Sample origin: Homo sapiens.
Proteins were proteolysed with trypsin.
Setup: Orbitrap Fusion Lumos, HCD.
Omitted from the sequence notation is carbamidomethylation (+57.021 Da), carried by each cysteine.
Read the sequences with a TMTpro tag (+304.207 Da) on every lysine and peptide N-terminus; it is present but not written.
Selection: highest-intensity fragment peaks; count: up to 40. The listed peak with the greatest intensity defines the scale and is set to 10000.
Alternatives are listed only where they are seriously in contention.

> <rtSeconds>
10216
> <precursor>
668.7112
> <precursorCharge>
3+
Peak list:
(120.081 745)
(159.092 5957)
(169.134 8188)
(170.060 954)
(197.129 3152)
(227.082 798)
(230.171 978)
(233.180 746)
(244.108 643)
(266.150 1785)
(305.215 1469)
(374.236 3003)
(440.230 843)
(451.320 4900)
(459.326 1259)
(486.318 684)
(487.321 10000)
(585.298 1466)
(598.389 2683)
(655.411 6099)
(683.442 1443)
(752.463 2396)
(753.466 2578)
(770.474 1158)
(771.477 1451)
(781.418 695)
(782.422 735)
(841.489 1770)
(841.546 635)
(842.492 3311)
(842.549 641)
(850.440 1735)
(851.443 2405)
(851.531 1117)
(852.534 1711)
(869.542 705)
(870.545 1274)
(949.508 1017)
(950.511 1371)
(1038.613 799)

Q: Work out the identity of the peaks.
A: 120.081 immonium F, 159.092 immonium W, 169.134 internal PV-CO, 197.129 internal PV, 244.108 internal WG, 305.215 intact tag, 440.230 internal PVWG, 451.320 y1+, 487.321 b2-H3PO4+, 585.298 b2+, 598.389 y2+, 655.411 y3+, 683.442 b4-H3PO4+, 770.474 b5-H3PO4+, 781.418 b4+, 841.489 y4+, 850.440 b5-H2O+, 869.542 b6-H3PO4+, 949.508 b6-H2O+

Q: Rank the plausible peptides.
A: {"S(+79.97)LPVSVPVWGFK": 0.99}

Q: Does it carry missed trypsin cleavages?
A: Zero missed sites.

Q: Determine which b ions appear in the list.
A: b2 and b4.

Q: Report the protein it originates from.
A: Proline-rich AKT1 substrate 1 (AKT1S1, Q96B36), residues 183 to 194.

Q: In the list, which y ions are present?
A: y1, y2, y3 and y4.